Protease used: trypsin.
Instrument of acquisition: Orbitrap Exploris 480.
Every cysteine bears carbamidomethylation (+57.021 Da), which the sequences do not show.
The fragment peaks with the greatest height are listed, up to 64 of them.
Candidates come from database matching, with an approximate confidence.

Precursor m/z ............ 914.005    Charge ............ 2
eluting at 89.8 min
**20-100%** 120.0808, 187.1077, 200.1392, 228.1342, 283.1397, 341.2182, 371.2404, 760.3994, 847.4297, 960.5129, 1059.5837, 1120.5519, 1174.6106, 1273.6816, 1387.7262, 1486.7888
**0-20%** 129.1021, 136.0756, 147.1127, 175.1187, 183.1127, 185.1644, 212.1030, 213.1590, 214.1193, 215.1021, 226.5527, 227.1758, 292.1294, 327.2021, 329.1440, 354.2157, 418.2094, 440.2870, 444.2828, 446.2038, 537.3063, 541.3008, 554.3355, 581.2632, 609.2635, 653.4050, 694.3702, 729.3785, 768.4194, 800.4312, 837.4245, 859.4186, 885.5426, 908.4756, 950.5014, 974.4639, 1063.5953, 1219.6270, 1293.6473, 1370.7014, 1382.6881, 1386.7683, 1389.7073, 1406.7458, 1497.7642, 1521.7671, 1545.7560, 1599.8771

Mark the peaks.
175.1187 y1
371.2404 y3
760.3994 y6
847.4297 y7
960.5129 y8
1059.5837 y9
1174.6106 y10
1273.6816 y11
1387.7262 y12
694.3702 y12(2+)
1486.7888 y13
1599.8771 y14
228.1342 b2
341.2182 b3
440.2870 b4
554.3355 b5
653.4050 b6
768.4194 b7
354.2157 y3-NH3
1370.7014 y12-NH3
537.3063 b5-NH3
200.1392 a2
185.1644 internal IV-CO
187.1077 internal VD-CO
213.1590 internal IV
214.1193 internal VN
215.1021 internal VD
227.1758 internal II
327.2021 internal IVN
329.1440 internal NVD
136.0756 imm. Y

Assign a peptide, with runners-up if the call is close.
1. NIIVNVDVLSPYEPVR | 99%

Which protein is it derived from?
AMMECR1 domain-containing protein (Ferpe_1949, H9UEQ5), residues 95 to 110.

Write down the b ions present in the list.
b2, b3, b4, b5, b6 and b7.

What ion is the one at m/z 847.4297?
Assignment for m/z 847.4297: y7, i.e. the last 7 residues (SPYEPVR), charge 1+.

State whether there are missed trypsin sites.
Zero missed sites.